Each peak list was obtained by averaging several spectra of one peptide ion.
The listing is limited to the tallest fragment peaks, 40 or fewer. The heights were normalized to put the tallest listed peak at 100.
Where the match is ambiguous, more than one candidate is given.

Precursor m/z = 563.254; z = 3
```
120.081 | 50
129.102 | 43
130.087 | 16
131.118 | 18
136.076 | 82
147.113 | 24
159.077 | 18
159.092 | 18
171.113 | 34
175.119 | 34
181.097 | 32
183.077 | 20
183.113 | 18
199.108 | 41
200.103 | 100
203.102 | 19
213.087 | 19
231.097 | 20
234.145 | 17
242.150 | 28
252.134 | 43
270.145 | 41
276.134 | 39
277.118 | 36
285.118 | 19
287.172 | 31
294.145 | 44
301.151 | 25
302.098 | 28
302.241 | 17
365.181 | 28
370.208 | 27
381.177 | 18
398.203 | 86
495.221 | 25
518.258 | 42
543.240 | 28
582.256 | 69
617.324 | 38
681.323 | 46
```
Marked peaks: y1 at 147.11, y2 at 234.15, y3 at 381.18, y4 at 495.22, y5 at 582.26, y6 at 681.32, b2 at 242.15, b5 at 543.24, y1-H2O at 129.10, y1-NH3 at 130.09, y5-CH4SO at 518.26, y6-CH4SO at 617.32, VSN internal at 301.15, DAD internal at 302.10, immonium Y at 136.08
Best candidate: IQDADYATEVSNM[Oxidation]SK
Match probability: 0.99
Modifications: oxidation on M13; Monoisotopic mass: 1686.7407 Da; Share of listed intensity explained: 38%; Protein match: Flagellin (fliC, P04949); Residues the ladder does not order: I1-Q2, D3-D5, Y6-E9

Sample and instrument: Biological source: Escherichia coli. Fragmentation used: HCD.